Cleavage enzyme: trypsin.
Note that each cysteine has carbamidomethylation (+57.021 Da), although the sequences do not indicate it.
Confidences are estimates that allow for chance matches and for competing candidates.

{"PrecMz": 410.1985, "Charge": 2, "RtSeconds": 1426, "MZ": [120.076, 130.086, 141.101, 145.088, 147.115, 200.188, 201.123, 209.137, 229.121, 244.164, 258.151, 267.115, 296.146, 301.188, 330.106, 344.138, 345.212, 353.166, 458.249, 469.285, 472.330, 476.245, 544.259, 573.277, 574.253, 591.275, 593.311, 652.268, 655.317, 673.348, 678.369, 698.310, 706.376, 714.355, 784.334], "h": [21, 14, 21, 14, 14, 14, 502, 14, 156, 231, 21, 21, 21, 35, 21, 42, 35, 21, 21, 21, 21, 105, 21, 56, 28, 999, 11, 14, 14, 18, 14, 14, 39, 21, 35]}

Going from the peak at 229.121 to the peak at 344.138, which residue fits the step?
Here the gap is 115.017, a match for aspartate (D) with its residue mass of 115.027.

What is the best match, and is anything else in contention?
DIDMTPK
ID confidence: near certain

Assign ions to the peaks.
| m/z | ion |
|---|---|
| 130.086 | y1-NH3 |
| 147.115 | y1 |
| 201.123 | a2 |
| 229.121 | b2 |
| 244.164 | y2 |
| 296.146 | y5++ |
| 344.138 | b3 |
| 345.212 | y3 |
| 458.249 | y4-H2O |
| 476.245 | y4 |
| 573.277 | y5-H2O |
| 574.253 | y5-NH3 |
| 591.275 | y5 |

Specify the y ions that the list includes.
y1, y2, y3, y4 and y5.

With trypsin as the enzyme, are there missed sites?
The peptide contains none.

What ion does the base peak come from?
Assignment for m/z 591.275: y5, i.e. the last 5 residues (DMTPK), charge 1+.

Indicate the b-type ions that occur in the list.
b2 and b3.